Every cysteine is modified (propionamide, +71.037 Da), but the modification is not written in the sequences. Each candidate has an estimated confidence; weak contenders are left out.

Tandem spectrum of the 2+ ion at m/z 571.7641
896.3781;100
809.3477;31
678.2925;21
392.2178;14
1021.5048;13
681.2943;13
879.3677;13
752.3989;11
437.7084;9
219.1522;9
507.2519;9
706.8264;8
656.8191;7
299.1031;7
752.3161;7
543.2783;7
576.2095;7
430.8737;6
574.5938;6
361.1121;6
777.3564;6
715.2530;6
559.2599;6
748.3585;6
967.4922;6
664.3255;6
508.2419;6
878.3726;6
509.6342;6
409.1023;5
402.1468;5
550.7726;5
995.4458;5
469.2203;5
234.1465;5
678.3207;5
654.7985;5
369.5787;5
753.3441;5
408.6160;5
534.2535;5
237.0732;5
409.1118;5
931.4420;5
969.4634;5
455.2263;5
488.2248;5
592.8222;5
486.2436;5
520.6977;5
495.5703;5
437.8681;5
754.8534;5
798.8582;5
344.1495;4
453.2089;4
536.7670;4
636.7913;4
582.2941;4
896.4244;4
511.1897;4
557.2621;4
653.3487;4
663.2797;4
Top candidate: FVSGACDASSK [99%]
Elemental formula: C47H75N13O18S; Monoisotopic mass: 1141.5074 Da; Error: +5.5 ppm; Bonds covered: 7 of 10; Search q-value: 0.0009; Organism: Homo sapiens; Residues whose order the peaks leave open: C6-D7, A8-S9, S10-K11
Peak annotations: 219.1522 = a2, 234.1465 = y2, 392.2178 = y4, 663.2797 = y6-18, 681.2943 = y6, 752.3161 = y7, 809.3477 = y8, 878.3726 = y9-18, 879.3677 = y9-17, 896.3781 = y9, 995.4458 = y10

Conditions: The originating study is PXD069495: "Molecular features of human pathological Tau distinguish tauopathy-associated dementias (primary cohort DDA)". Source organism: Homo sapiens. The sample: material: cerebral cortex; clinical group: Alzheimer disease; extract: sarkosyl-insoluble fraction. Peptides were produced with trypsin as the protease. Instrument = timsTOF Pro.